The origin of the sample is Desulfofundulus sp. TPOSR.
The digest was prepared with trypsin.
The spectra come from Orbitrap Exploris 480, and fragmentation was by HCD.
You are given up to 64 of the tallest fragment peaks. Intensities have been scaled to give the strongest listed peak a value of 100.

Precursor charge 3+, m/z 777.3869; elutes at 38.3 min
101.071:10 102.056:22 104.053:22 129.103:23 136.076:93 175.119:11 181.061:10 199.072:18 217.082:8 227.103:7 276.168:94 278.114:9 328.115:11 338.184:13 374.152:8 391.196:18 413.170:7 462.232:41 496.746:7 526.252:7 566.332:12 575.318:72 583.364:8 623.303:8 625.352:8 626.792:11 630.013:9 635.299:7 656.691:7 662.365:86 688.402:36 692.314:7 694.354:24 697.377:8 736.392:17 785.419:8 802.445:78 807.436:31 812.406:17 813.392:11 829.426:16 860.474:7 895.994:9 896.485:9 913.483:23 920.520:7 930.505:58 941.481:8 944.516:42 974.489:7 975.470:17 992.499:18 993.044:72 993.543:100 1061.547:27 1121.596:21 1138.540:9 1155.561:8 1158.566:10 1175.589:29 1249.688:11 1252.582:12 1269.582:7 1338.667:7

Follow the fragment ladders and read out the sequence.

Precursor m/z 777.3869 at 3+ works out to 2329.139 Da neutral mass.

We read the y series from the C-terminus, starting from water plus a proton (19.018):
y1 175.119: +156.101 = R
y2 276.168: +101.049 = T
y3 391.196: +115.028 = D
y4 462.232: +71.036 = A
y5 575.318: +113.086 = L/I
y6 688.402: +113.084 = L/I
y7 802.445: +114.043 = N
y8 930.505: +128.060 = Q
y9 1061.547: +131.042 = M
y10 1175.589: +114.042 = N
Last y ion to MH+: 1154.56 = a stretch of undetermined residues

The b ladder begins at 1.007 (a proton) and is read from the N-terminus:
b ion 583.364: +582.357 = a stretch of undetermined residues
b ion 829.426: +246.062 = a gap (could be D + M, in either order)
b ion 992.499: +163.073 = Y
b ion 1155.561: +163.062 = Y

Sequence with mass gaps: [582.357][246.062]YYNMQNLLADTR. L = Leu or Ile.

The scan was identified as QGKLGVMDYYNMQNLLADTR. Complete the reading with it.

582.357: QGKLGV, 582.349 by calculation
246.062: MD, 246.067 by calculation
Whole peptide: calculated 2329.119 Da, measured 2329.139.

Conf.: confident, 99%
Annotation: 276.168: y2; 136.076: Imm-Y; 802.445: y7; 575.318: y5; 930.505: y8; 462.232: y4; 688.402: y6; 1175.589: y10; 1061.547: y9; 913.483: y8-NH3; 104.053: Imm-M; 992.499: b9; 391.196: y3; 812.406: b8-NH3; 975.470: b9-NH3; 829.426: b8; 566.332: b6-NH3; 1252.582: b11-NH3; 175.119: y1; 626.792: b11-NH3^2; 101.071: a1; 1158.566: y10-NH3; 278.114: internal YN; 1138.540: b10-NH3; 1155.561: b10; 697.377: b7-NH3; 583.364: b6; 785.419: y7-NH3; 374.152: internal NMQ; 496.746: b9^2; 635.299: b11^2; 692.314: b12-NH3^2; 974.489: b9-H2O
Likely also present: ESEPPADEIIKSNILNLEYR/3 at m/z 777.40, with 217.082: b2; 338.184: y2; 694.354: y5; 807.436: y6; 920.520: y7; 1121.596: y9; 1249.688: y10